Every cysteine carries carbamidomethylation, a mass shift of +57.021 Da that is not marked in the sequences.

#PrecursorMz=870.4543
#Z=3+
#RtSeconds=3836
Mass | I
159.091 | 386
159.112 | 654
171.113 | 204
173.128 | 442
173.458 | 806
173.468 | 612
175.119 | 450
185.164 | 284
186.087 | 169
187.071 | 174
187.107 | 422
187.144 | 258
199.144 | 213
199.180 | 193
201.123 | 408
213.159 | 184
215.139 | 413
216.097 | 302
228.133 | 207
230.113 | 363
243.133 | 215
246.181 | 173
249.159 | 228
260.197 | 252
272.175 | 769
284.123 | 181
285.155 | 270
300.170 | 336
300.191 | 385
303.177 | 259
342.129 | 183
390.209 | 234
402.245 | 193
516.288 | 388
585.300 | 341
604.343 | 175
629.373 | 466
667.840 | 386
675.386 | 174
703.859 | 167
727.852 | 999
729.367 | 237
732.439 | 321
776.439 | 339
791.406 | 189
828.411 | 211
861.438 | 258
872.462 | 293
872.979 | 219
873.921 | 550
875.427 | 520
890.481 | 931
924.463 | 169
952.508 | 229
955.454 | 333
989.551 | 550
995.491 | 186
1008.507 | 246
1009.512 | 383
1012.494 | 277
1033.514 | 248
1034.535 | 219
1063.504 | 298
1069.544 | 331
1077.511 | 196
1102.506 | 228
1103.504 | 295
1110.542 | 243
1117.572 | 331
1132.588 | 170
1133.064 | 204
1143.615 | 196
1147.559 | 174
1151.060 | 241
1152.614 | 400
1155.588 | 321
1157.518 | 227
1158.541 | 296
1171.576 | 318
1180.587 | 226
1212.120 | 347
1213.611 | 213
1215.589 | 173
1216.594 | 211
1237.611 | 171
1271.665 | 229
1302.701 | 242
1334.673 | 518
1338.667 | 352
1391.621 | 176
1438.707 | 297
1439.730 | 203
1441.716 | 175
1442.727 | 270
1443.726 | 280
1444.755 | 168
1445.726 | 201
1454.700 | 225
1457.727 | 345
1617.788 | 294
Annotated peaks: 890.481 = y7 | 159.112 = a2 | 989.551 = y8 | 629.373 = y5 | 175.119 = y1 | 187.107 = b2 | 1152.614 = y9 | 516.288 = y4 | 300.191 = b3 | 1338.667 = y11 | 1212.120 = y20²⁺ | 1457.727 = b13 | 776.439 = y6 | 732.439 = b6 | 1155.588 = y19²⁺ | 303.177 = y2 | 1008.507 = y17-H2O²⁺ | 729.367 = b13²⁺ | 1271.665 = b11 | 1439.730 = b13-H2O | 1143.615 = b10 | 402.245 = y3
Call: SVIYLRPENAQGEYVNFLNVQR
Probability correct: 0.99
PTMs: none | Molecular formula: C117H181N33O35 | Theoretical neutral mass: 2608.3398 Da | Precursor error: +0.5 ppm | Explained intensity: 27% | Cleavages seen: 14 of 21 | Measured neutral mass: 2608.341 Da | Residues the ladder does not order: S1-V2, Y4-R6, P7-A10, G12-E13

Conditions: Digested with trypsin. Run on Orbitrap Fusion, fragmented with HCD.